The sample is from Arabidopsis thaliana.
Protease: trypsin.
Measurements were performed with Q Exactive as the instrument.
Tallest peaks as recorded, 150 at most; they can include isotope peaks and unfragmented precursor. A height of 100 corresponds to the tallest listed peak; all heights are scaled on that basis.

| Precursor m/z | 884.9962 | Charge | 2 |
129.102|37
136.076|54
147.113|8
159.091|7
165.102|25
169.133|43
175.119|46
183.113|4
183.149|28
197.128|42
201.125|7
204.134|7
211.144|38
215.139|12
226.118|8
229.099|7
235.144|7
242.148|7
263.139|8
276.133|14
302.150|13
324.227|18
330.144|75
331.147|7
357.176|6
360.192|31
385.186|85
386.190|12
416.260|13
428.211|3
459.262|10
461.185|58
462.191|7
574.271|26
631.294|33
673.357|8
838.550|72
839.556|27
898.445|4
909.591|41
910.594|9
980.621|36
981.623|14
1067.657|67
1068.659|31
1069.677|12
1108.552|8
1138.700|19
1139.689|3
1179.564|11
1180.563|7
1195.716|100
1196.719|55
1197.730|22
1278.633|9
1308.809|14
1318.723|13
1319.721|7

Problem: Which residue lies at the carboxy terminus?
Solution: Arginine, R.

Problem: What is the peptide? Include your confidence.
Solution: [Gln->pyro-Glu]-QAFMLGASAAPLLVALGR, probability 0.99

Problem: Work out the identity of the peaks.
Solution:
175.12 → y1
416.26 → y4
838.55 → y8
909.59 → y9
980.62 → y10
1067.66 → y11
1138.70 → y12
1195.72 → y13
1308.81 → y14
330.14 → b3
461.19 → b4
574.27 → b5
631.29 → b6
302.15 → a3
183.15 → internal PL-CO
211.14 → internal PL
242.15 → internal LGA
324.23 → internal PLL
331.15 → b3 iso1
462.19 → b4 iso1
839.56 → y8 iso1
910.59 → y9 iso1
981.62 → y10 iso1
1068.66 → y11 iso1
1196.72 → y13 iso1
1197.73 → y13 iso2

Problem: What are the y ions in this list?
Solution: y1, y4, y8, y9, y10, y11, y12, y13 and y14.